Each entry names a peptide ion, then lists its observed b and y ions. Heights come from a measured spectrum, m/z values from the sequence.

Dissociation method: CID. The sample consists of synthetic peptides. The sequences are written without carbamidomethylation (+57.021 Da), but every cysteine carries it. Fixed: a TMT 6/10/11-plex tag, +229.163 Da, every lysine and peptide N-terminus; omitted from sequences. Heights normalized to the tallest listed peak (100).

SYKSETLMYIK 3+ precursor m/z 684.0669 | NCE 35
317.202,4 b1
376.276,41 y1
392.235,1 y4(2+)
419.265,7 b3(2+)
448.777,4 y5(2+)
462.781,7 b4(2+)
480.266,3 b2
489.360,44 y2
499.301,1 y6(2+)
527.303,52 b5(2+)
563.823,22 y7(2+)
577.827,62 b6(2+)
607.339,1 y8(2+)
634.369,90 b7(2+)
652.423,77 y3
699.889,100 b8(2+)
781.420,84 b9(2+)
783.464,54 y4
785.968,9 y9(2+)
837.962,34 b10(2+)
867.499,15 y10(2+)
896.548,21 y5
924.555,4 b4
997.595,22 y6
1053.598,4 b5
1126.638,3 y7
1154.646,3 b6
1213.670,6 y8
1267.730,4 b7
1398.770,2 b8
1561.834,2 b9
1674.918,1 b10

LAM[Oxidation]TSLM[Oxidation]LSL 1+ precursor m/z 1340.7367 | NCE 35
414.291,7 b2
561.327,10 b3
662.374,13 b4
749.406,21 b5
780.417,15 y7
862.491,55 b6
927.453,3 y8
998.490,7 y9
1009.526,60 b7
1122.610,100 b8
1209.642,89 b9

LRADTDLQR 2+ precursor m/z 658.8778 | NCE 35
303.178,2 y2
343.254,5 b1
416.262,90 y3
451.251,12 b6(2+)
487.754,3 y8(2+)
499.355,4 b2
507.793,2 b7(2+)
531.289,4 y4
570.393,3 b3
571.822,12 b8(2+)
632.336,62 y5
685.419,59 b4
747.363,3 y6
786.467,2 b5
818.400,7 y7
901.494,100 b6
1014.578,3 b7
1142.637,15 b8

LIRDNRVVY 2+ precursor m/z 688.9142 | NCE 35
343.254,4 b1
364.237,2 b4(2+)
456.338,5 b2
461.249,1 y7(2+)
499.309,22 b6(2+)
517.791,3 y8(2+)
536.319,3 y4
548.843,21 b7(2+)
598.377,39 b8(2+)
612.439,9 b3
650.362,100 y5
727.466,97 b4
765.389,10 y6
841.509,2 b5
921.490,1 y7
1034.574,2 y8

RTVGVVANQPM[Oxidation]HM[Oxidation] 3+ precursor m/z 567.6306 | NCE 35
303.112,18 y2
421.276,18 b6(2+)
456.795,18 b7(2+)
513.817,36 b8(2+)
558.252,18 y10(2+)
577.846,91 b9(2+)
626.372,9 b10(2+)
699.890,100 b11(2+)
768.419,18 b12(2+)

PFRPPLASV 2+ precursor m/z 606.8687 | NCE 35
205.118,7 y2
276.155,2 y3
327.223,1 b1
364.226,1 b4(2+)
412.753,4 b5(2+)
469.295,31 b6(2+)
474.291,16 b2
486.292,3 y5
504.813,65 b7(2+)
548.329,100 b8(2+)
583.345,93 y6
630.393,39 b3
727.445,1 b4
739.446,10 y7
886.515,11 y8
937.582,10 b6
1008.619,17 b7
1095.651,5 b8